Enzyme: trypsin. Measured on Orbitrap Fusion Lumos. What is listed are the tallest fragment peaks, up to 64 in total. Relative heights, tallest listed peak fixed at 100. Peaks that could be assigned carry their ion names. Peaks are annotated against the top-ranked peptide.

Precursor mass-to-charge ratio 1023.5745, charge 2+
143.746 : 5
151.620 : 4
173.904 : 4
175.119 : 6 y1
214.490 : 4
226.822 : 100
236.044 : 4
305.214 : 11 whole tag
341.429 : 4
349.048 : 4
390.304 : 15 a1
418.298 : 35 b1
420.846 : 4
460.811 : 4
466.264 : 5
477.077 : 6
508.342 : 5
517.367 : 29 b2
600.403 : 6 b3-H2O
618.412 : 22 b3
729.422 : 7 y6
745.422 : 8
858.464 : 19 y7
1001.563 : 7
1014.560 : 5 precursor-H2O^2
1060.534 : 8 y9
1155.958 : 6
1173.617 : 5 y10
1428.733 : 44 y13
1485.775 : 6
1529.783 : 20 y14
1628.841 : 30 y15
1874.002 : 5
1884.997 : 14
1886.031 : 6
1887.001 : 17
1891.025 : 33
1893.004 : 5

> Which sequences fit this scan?
[TMTpro]-IVTPGTISDEALLQER
P(correct): 99%

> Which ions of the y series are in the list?
y1, y6, y7, y9, y10, y13, y14 and y15.